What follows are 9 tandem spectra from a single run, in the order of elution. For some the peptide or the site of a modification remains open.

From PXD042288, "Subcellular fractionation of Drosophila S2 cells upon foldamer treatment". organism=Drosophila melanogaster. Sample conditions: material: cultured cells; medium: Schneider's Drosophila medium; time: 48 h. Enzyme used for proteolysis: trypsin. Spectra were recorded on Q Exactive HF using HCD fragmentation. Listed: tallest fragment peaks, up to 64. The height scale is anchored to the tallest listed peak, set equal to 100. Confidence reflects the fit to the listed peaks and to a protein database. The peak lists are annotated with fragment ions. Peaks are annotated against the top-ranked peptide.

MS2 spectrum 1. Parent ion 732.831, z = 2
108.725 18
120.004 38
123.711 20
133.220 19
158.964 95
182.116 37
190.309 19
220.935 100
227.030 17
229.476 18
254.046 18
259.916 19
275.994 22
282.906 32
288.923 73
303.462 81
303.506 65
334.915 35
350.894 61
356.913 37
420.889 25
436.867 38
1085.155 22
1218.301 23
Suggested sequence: no reliable match
Precursor neutral mass: 1463.647 Da

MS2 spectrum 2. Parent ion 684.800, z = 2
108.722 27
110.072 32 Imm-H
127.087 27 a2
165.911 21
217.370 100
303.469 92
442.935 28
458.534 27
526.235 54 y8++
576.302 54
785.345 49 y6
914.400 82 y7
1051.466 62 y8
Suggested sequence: GPYHETNEHER 0.90
Modified residues: none
Calculated monoisotopic mass: 1367.5854 Da
Protein match: Zinc finger TRAF-type-containing protein 1 homolog (CG32486, Q9VZV5)
Residues: 221-231
Precursor neutral mass: 1367.585 Da

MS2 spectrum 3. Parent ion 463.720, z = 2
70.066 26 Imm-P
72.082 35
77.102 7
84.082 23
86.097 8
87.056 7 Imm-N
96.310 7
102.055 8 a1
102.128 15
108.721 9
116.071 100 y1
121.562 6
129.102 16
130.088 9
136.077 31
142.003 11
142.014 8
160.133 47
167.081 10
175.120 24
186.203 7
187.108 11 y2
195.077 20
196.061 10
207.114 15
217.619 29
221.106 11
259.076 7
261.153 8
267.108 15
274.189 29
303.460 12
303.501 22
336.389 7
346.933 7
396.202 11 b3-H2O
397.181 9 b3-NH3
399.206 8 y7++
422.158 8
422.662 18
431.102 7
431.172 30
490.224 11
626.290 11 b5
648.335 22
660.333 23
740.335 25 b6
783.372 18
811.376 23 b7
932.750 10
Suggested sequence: ERQPDNAP 0.55; another sequence or form 0.45
Precursor neutral mass: 925.425 Da

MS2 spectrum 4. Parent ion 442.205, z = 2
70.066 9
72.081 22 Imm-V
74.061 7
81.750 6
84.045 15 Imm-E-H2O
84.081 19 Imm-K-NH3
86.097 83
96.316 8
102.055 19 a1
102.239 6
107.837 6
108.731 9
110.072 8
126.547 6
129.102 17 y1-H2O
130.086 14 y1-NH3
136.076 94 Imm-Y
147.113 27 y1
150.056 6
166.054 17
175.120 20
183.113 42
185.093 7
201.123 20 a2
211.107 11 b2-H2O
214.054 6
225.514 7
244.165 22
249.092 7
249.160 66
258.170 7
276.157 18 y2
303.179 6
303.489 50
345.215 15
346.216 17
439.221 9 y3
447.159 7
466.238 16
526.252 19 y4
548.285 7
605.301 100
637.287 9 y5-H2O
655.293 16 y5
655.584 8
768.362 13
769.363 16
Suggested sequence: EVESYEK 0.95
Modified residues: none
Calculated monoisotopic mass: 882.3971 Da
Protein match: SD03094p (mop, Q960G3)
Residues: 1512-1518
Precursor neutral mass: 882.395 Da

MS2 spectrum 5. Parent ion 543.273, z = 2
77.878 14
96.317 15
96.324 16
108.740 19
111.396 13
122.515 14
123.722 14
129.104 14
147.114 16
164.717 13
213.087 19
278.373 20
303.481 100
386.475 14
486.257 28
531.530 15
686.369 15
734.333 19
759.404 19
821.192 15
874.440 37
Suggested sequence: unknown
Precursor neutral mass: 1084.531 Da

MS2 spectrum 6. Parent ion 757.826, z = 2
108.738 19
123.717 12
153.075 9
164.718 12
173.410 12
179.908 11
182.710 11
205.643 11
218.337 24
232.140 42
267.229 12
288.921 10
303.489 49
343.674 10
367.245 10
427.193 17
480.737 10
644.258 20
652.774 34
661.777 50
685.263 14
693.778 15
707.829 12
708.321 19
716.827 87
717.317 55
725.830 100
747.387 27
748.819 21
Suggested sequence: unassigned
Precursor neutral mass: 1513.637 Da

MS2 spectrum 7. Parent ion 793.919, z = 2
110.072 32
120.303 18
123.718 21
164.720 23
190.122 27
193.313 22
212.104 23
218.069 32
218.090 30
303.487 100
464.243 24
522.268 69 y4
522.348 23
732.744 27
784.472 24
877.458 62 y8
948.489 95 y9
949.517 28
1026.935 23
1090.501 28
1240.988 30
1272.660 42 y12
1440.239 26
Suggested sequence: LSNPNIAGQAVPYSR 0.90
Modified residues: none
Calculated monoisotopic mass: 1585.8213 Da
Precursor neutral mass: 1585.823 Da

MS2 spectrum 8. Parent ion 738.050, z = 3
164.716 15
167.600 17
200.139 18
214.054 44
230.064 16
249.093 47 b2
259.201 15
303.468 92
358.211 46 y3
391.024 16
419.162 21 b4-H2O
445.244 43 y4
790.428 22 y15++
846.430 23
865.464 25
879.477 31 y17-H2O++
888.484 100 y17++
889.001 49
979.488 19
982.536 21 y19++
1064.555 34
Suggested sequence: TM(+15.99)STPVGSLQTGHEVIISPNK 0.90
Modified residues: oxidation on M2
Calculated monoisotopic mass: 2211.1205 Da
Precursor neutral mass: 2211.128 Da

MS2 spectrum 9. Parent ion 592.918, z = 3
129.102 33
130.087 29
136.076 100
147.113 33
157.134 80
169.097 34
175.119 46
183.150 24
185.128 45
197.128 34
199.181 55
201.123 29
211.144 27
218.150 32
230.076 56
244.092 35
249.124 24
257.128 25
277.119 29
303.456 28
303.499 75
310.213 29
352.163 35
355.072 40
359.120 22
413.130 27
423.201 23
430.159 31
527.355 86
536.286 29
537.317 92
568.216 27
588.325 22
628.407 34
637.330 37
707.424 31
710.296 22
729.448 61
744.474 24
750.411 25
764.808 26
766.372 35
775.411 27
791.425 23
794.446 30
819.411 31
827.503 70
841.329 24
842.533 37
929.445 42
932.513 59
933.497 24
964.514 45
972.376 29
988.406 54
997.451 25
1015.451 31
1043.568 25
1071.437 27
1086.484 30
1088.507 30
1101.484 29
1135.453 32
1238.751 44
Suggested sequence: none found
Precursor neutral mass: 1775.732 Da